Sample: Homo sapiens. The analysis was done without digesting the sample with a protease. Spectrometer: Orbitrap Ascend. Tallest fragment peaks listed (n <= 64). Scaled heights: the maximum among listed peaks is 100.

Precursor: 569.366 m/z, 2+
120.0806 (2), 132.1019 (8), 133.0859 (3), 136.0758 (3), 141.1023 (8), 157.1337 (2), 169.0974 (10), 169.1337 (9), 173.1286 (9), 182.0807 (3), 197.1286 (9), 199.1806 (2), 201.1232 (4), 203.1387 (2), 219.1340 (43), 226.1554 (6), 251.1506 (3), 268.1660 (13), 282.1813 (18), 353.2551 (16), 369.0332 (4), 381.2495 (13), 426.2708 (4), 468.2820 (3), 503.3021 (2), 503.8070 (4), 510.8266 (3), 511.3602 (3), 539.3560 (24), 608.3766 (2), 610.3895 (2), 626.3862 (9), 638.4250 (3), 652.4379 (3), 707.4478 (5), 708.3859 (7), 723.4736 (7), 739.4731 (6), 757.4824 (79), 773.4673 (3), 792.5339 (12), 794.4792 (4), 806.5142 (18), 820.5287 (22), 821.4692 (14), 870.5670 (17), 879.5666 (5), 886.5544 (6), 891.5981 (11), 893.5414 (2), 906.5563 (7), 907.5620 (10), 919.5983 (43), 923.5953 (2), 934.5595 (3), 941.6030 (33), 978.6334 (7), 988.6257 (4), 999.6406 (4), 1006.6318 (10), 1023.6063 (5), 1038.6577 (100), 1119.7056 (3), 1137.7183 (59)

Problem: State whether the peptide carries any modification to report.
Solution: No modifications to list.

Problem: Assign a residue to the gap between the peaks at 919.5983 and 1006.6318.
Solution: Spacing 87.0335 -> serine (S), residue mass 87.0320.

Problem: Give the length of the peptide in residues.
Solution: 11 residues.

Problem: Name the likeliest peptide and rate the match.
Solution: VPALPKSLISL
Match confidence: 0.99

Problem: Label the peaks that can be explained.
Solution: 132.1019 is y1 | 219.1340 is y2 | 757.4824 is y7 | 870.5670 is y8 | 941.6030 is y9 | 1038.6577 is y10 | 197.1286 is b2 | 268.1660 is b3 | 381.2495 is b4 | 806.5142 is b8 | 919.5983 is b9 | 1006.6318 is b10 | 201.1232 is y2-H2O | 739.4731 is y7-H2O | 923.5953 is y9-H2O | 510.8266 is y10-H2O++ | 988.6257 is b10-H2O | 169.1337 is a2 | 353.2551 is a4 | 891.5981 is a9 | 978.6334 is a10 | 1137.7183 is p | 141.1023 is int PA-CO | 169.0974 is int PA | 226.1554 is int PK | 282.1813 is int PAL | 426.2708 is int LPKS | 539.3560 is int PKSLI | 626.3862 is int PKSLIS

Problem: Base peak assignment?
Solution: The signal at m/z 1038.6577 corresponds to y10, namely the last 10 residues (PALPKSLISL), charge 1+.

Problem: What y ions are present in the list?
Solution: y1, y2, y7, y8, y9 and y10.

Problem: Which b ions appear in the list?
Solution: b2, b3, b4, b8, b9 and b10.

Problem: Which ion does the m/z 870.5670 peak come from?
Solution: The signal at m/z 870.5670 is annotated y8: the last 8 residues (LPKSLISL), charge 1+.